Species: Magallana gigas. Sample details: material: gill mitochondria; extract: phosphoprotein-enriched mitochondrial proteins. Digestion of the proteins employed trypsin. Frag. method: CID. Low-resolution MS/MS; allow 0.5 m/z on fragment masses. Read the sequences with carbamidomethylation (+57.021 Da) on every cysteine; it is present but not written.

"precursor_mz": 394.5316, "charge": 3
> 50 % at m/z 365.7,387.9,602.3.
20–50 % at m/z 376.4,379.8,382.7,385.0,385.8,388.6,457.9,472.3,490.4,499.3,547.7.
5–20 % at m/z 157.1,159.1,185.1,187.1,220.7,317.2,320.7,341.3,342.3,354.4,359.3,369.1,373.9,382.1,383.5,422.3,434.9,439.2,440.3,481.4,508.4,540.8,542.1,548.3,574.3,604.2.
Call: SPEVEAEVGHK
Estimated confidence: confident, 99%
Modified residues: none
Molecular formula: C50H80N14O19
Monoisotopic mass: 1180.5724 Da
Cleavages seen: 7 of 10
Protein match: Metalloendopeptidase (CGI_10008189, K1PDK9)
Residues: 186-196
Protein's organism: Magallana gigas
Measured neutral mass: 1180.573 Da
Order taken from the database: A6-E7, G9-K11
Assignments: 157.1 a2+ | 185.1 b2+ | 320.7 y6++ | 341.3 y3+ | 365.7 y10+++ | 385.0 y7++ | 422.3 y4-H2O+ | 434.9 y8++ | 440.3 y4+ | 499.3 y9++ | 542.1 b5+